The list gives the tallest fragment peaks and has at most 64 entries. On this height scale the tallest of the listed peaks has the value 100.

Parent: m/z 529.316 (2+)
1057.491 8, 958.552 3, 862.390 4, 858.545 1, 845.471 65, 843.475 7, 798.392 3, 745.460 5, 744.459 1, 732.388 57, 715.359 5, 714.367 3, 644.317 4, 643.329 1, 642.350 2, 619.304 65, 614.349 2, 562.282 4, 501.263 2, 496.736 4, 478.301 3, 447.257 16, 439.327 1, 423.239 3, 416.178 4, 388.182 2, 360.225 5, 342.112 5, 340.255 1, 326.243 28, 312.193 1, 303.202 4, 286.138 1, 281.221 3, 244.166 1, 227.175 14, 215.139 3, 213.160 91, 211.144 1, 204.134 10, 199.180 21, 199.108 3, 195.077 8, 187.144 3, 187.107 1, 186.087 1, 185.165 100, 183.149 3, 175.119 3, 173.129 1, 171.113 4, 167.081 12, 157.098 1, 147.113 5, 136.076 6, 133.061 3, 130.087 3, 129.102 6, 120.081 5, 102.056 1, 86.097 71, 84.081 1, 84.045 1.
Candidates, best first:
- VLLIGDSGVGK: 85%
- VIILGDSGVGK: 5%
Leucine and isoleucine cannot be told apart here.
Modifications: none
Matched intensity: 83%
Precursor neutral mass: 1056.617 Da
Fragment ions, taking the likeliest candidate:
1057.491 8 none, 958.552 3 y(10), 862.390 4 none, 858.545 1 none, 845.471 65 y(9), 843.475 7 none, 798.392 3 none, 745.460 5 none, 744.459 1 none, 732.388 57 y(8), 715.359 5 y(8)-NH3, 714.367 3 none, 644.317 4 none, 643.329 1 none, 642.350 2 none, 619.304 65 y(7), 614.349 2 none, 562.282 4 y(6), 501.263 2 none, 496.736 4 none, 478.301 3 none, 447.257 16 y(5), 439.327 1 b(4), 423.239 3 y(9)++, 416.178 4 none, 388.182 2 none, 360.225 5 y(4), 342.112 5 none, 340.255 1 none, 326.243 28 b(3), 312.193 1 none, 303.202 4 y(3), 286.138 1 int IGD, 281.221 3 none, 244.166 1 none, 227.175 14 int LL, 215.139 3 none, 213.160 91 b(2), 211.144 1 none, 204.134 10 y(2), 199.180 21 int LL-CO, 199.108 3 none, 195.077 8 none, 187.144 3 none, 187.107 1 y(2)-NH3, 186.087 1 none, 185.165 100 a(2), 183.149 3 none, 175.119 3 none, 173.129 1 none, 171.113 4 int IG, 167.081 12 none, 157.098 1 int GV, 147.113 5 y(1), 136.076 6 none, 133.061 3 none, 130.087 3 y(1)-NH3, 129.102 6 y(1)-H2O, 120.081 5 none, 102.056 1 none, 86.097 71 immonium L/I, 84.081 1 immonium K-NH3, 84.045 1 none.

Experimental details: Sample: Arabidopsis thaliana. Sample conditions: strain: Col-0; material: root; treatment: biotin 150 µM, 1 h; extract: streptavidin pull-down of biotinylated proteins. The digesting enzyme was trypsin. Instrument for these spectra: Q Exactive HF. Where isotope peaks gave a fragment's charge, it was converted to its singly charged m/z.